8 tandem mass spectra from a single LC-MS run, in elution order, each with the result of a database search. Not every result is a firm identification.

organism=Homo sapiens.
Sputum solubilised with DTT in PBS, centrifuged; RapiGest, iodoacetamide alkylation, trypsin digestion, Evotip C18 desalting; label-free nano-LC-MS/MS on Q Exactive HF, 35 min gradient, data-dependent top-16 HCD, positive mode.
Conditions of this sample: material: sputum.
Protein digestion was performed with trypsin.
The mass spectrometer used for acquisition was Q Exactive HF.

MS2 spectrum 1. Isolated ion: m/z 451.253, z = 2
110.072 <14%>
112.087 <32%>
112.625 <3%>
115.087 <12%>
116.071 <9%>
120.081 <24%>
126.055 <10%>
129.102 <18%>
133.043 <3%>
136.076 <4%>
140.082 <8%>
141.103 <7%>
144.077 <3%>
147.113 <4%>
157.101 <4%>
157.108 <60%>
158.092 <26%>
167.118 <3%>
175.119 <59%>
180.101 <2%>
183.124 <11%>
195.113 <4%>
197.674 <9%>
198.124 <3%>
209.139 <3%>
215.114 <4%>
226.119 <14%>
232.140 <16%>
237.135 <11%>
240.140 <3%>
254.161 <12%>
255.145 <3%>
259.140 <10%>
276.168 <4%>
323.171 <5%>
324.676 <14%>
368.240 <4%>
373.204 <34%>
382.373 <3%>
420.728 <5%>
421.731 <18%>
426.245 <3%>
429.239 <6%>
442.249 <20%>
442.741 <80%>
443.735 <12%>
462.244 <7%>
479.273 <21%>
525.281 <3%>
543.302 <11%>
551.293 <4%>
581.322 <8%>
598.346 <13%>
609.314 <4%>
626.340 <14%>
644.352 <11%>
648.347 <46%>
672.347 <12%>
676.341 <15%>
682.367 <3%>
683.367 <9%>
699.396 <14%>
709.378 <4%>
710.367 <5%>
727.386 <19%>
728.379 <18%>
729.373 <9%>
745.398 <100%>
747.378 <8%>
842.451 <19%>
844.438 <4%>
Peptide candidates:
1) RPPQFTR (99%)
PTMs: none
Elemental formula: C40H64N14O10
Ions assigned:
112.087: immonium R-NH3
120.081: immonium F
157.108: y1-H2O+
158.092: y1-NH3+
167.118: internal PP-CO
175.119: y1+
195.113: internal PP
198.124: internal PQ-CO
226.119: internal PQ
237.135: b2-NH3+
240.140: b4++
254.161: b2+
259.140: y2-NH3+
276.168: y2+
323.171: internal PPQ
324.676: y5++
373.204: y6++
442.249: prec-H2O++
442.741: prec-NH3++
462.244: b4-NH3+
479.273: b4+
551.293: y4+
598.346: a5+
609.314: b5-NH3+
626.340: b5+
648.347: y5+
699.396: a6+
709.378: b6-H2O+
710.367: b6-NH3+
727.386: b6+
728.379: y6-NH3+
745.398: y6+

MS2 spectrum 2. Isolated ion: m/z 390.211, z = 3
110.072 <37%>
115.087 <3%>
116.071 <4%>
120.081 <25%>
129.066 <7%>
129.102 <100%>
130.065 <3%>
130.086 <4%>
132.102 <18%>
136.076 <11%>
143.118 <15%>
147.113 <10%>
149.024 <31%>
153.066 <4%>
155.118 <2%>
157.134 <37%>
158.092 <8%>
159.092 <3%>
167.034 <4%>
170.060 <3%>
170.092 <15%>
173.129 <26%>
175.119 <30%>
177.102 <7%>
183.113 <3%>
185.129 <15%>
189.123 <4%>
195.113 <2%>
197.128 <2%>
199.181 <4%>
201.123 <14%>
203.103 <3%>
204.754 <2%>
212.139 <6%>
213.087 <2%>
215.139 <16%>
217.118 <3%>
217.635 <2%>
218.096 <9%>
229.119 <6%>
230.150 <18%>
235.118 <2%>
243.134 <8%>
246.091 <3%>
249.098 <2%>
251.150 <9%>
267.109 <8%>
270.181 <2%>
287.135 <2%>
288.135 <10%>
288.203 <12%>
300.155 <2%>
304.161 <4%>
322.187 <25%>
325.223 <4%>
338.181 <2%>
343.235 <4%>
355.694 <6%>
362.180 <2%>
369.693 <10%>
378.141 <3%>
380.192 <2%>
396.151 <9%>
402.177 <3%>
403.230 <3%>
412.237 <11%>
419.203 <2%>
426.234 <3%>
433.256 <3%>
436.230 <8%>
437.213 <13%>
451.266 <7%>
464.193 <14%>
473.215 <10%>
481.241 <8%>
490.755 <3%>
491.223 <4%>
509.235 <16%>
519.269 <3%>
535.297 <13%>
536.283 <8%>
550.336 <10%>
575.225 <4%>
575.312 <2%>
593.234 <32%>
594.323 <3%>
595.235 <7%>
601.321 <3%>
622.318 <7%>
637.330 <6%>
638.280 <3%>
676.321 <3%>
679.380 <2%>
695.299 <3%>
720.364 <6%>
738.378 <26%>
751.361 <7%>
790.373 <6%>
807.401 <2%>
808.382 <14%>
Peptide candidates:
1) TKLEEHLEGI (99%)
PTMs: none
Elemental formula: C51H85N13O18
Ions assigned:
110.072: immonium H
132.102: y1+
189.123: y2+
212.139: b2-H2O+
230.150: b2+
300.155: y3-H2O+
325.223: b3-H2O+
343.235: b3+
369.693: b6++
426.234: b7++
490.755: b8++
519.269: b9++
601.321: b5+
720.364: b6-H2O+
738.378: b6+
808.382: y7-H2O+

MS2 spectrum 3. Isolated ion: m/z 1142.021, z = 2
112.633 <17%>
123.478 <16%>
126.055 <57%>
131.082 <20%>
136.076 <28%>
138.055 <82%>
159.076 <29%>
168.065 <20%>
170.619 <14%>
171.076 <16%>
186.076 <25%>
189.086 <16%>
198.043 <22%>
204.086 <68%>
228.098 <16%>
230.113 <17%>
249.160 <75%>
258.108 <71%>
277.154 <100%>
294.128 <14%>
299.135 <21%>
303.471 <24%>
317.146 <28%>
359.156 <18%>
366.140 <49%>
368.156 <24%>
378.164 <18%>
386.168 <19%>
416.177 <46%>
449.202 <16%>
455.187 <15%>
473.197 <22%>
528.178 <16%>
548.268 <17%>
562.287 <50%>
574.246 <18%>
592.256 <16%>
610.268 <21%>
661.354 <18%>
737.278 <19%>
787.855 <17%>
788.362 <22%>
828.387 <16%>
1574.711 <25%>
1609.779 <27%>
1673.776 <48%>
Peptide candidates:
1) IYVDAVINHM(+15.99)C(+57.02)GNAVSAGTSST (90%)
PTMs: oxidation on M10 and carbamidomethylation on C11
Elemental formula: C94H151N27O35S2
Ions assigned:
136.076: immonium Y
189.086: y2-H2O+
230.113: internal AGT
249.160: a2+
277.154: b2+
294.128: y3+
317.146: internal SAGT
378.164: internal YVD
449.202: internal YVDA
562.287: b5+
592.256: y7-H2O+
610.268: y7+
661.354: b6+
787.855: b14++
788.362: b14++ 13C
828.387: b15-H2O++
1574.711: b14+
1609.779: b15-CH4SO+
1673.776: b15+

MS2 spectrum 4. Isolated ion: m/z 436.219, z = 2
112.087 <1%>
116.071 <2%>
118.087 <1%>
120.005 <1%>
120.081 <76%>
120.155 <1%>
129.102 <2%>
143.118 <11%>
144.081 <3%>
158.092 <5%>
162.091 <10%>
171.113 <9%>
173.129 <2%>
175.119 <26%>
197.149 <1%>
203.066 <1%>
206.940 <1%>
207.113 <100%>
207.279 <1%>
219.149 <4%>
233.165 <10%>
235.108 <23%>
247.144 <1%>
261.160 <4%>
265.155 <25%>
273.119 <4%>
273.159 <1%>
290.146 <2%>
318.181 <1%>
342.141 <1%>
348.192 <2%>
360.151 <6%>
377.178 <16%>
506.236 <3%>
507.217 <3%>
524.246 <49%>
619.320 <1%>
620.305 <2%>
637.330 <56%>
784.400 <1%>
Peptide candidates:
1) SFLFSDR (99%)
PTMs: none
Elemental formula: C40H58N10O12
Ions assigned:
112.087: immonium R-NH3
120.081: immonium F
158.092: y1-NH3+
175.119: y1+
203.066: internal SD
207.113: a2+
233.165: internal FL-CO
235.108: b2+
261.160: internal FL
273.119: y2-NH3+
290.146: y2+
348.192: b3+
360.151: y3-NH3+
377.178: y3+
506.236: y4-H2O+
507.217: y4-NH3+
524.246: y4+
619.320: y5-H2O+
620.305: y5-NH3+
637.330: y5+
784.400: y6+

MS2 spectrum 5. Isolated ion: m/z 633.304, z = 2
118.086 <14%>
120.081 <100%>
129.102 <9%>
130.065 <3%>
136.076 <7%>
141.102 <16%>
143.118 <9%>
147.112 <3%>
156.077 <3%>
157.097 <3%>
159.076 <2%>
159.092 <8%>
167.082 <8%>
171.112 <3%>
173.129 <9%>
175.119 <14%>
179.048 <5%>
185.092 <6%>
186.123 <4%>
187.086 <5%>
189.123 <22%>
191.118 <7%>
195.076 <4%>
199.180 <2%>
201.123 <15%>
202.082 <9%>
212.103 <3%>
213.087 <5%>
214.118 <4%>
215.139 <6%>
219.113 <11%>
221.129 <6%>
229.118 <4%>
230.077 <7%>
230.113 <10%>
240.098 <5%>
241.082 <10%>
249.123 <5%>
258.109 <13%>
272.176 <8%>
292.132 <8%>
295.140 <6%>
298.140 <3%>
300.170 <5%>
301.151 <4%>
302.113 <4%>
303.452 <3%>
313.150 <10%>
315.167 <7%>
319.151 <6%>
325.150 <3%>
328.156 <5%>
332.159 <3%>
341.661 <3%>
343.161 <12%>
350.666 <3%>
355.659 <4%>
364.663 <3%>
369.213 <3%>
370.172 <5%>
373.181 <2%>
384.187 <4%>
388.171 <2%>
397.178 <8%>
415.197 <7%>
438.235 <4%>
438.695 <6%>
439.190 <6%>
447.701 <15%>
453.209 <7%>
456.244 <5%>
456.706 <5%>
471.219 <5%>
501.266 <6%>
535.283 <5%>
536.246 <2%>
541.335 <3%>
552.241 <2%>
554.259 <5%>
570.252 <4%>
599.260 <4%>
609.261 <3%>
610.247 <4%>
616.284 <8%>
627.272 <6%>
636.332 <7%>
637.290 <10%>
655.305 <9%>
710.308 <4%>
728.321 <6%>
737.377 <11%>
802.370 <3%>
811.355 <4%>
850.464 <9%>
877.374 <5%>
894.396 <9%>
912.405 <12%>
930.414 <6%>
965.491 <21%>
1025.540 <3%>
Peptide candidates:
1) QEPSQGTTTFAV (99%)
PTMs: none
Elemental formula: C54H84N14O21
Ions assigned:
118.086: y1+
120.081: immonium F
171.112: y2-H2O+
189.123: y2+
230.113: a2+
240.098: b2-H2O+
241.082: b2-NH3+
258.109: b2+
295.140: internal PSQ-H2O
313.150: internal PSQ
370.172: internal PSQG
471.219: internal PSQGT
552.241: b5-H2O+
570.252: b5+
609.261: b6-H2O+
610.247: b6-NH3+
627.272: b6+
710.308: b7-H2O+
728.321: b7+
811.355: b8-H2O+
912.405: b9-H2O+
930.414: b9+

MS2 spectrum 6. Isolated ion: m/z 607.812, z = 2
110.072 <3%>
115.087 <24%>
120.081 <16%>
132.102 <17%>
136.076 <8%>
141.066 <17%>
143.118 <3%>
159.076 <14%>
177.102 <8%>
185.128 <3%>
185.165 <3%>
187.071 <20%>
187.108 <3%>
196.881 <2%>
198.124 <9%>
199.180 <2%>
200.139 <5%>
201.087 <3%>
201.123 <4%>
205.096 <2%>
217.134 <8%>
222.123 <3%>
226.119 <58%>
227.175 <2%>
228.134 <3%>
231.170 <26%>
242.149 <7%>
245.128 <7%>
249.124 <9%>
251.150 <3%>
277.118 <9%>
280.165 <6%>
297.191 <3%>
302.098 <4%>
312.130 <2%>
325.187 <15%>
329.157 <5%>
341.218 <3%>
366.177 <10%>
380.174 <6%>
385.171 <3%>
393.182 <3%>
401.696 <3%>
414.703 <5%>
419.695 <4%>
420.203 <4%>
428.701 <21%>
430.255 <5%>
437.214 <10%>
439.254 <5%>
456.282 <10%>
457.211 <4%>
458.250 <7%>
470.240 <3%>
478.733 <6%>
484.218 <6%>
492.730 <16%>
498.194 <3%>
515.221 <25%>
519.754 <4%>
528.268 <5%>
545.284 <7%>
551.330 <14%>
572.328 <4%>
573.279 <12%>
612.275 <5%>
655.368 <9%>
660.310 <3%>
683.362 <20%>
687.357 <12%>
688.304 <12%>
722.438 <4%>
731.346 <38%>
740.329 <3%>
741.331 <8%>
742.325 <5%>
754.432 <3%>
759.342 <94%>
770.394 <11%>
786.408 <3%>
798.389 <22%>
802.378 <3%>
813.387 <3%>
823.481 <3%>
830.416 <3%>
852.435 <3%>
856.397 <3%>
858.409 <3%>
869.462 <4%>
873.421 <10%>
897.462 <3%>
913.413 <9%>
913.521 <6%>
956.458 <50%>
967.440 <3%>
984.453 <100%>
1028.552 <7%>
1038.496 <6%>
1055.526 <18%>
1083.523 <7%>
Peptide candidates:
1) ADDGRPFPQVI (99%)
PTMs: none
Elemental formula: C54H83N15O17
Ions assigned:
120.081: immonium F
132.102: y1+
159.076: a2+
187.071: b2+
198.124: internal PQ-CO
200.139: internal QV-CO
217.134: internal PF-CO
226.119: internal PQ
228.134: internal QV
231.170: y2+
245.128: internal PF
302.098: b3+
325.187: internal PQV
329.157: internal DGR
341.218: y3-H2O+
380.174: b7++
419.695: b8-H2O++
428.701: b8++
439.254: y4-NH3+
456.282: y4+
458.250: internal GRPF
470.240: internal PFPQ
484.218: b9-NH3++
492.730: b9++
498.194: b5-NH3+
515.221: b5+
612.275: b6+
731.346: a7+
741.331: b7-H2O+
759.342: b7+
856.397: b8+
913.521: y8+
956.458: a9+
984.453: b9+
1028.552: y9+
1055.526: a10+
1083.523: b10+

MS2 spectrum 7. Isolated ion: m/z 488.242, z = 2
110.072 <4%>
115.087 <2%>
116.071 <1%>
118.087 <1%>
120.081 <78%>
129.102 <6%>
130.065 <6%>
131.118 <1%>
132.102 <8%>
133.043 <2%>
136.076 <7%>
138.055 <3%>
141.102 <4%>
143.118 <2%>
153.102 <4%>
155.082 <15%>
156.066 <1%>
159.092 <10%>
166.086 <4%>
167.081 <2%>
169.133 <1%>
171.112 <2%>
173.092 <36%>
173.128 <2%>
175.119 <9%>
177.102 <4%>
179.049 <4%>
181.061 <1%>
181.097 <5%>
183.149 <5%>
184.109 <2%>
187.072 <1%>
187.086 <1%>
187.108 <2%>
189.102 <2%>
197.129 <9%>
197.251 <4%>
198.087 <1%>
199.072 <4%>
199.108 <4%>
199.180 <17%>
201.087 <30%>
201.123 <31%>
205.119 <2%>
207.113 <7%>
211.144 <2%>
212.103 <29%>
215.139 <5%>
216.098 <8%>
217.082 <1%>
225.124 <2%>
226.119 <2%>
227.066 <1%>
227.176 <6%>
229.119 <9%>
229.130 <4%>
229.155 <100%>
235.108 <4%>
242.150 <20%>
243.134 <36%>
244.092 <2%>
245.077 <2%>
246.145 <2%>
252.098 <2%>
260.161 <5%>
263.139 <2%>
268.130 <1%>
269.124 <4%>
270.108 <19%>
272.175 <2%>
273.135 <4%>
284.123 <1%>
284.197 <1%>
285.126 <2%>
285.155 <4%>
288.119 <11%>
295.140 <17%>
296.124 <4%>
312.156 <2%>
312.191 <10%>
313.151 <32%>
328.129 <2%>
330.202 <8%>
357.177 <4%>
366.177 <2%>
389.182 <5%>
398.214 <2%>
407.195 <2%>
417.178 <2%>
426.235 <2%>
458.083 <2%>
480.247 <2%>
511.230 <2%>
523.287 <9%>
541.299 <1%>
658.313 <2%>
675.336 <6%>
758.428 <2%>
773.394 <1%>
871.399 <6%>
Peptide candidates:
1) AESFPNTPL (99%)
PTMs: none
Elemental formula: C44H66N10O15
Ions assigned:
120.081: immonium F
132.102: y1+
171.112: internal TP-CO
173.092: a2+
181.097: internal TP-H2O
184.109: internal PN-CO
198.087: internal NT-H2O
199.072: internal ES-H2O
199.108: internal TP
201.087: b2+
207.113: internal SF-CO
211.144: y2-H2O+
212.103: internal PN
216.098: internal NT
217.082: internal ES
229.155: y2+
235.108: internal SF
270.108: b3-H2O+
288.119: b3+
295.140: internal PNT-H2O
312.191: y3-H2O+
313.151: internal PNT
330.202: y3+
417.178: b4-H2O+
426.235: y4-H2O+
523.287: y5-H2O+
541.299: y5+

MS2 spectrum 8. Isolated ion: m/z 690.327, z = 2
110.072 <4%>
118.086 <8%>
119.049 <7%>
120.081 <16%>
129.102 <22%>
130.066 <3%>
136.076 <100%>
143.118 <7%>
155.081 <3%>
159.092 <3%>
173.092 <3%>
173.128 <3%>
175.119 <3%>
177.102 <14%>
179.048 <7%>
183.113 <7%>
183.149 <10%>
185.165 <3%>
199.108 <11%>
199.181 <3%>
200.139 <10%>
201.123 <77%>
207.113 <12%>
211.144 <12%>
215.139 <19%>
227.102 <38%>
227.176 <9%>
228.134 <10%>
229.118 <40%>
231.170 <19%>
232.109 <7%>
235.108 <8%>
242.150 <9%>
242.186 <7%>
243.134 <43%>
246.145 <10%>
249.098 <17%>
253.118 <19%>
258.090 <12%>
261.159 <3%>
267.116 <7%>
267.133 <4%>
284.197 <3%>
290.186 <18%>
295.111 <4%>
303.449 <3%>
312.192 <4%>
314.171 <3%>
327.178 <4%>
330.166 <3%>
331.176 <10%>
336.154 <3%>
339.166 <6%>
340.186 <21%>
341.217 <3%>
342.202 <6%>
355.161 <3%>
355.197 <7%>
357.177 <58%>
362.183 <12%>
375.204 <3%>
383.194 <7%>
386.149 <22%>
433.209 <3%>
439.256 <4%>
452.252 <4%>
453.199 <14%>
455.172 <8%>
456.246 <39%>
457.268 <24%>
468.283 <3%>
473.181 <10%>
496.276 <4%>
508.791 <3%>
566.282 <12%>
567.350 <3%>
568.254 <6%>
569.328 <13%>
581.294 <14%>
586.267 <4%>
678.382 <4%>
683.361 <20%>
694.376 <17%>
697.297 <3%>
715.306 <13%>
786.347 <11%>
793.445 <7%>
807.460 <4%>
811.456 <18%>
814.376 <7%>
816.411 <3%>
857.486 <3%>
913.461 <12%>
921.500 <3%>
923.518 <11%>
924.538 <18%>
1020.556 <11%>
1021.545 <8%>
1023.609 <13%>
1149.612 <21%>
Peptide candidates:
1) LEVPC(+57.02)QSLEAYA (60%)
2) another sequence or form (40%)
Ions assigned:
136.076: immonium Y
215.139: a2+
235.108: y2-H2O+
243.134: b2+
253.118: y2+
342.202: b3+
439.256: b4+
453.199: y4+
566.282: y5+
814.376: b7+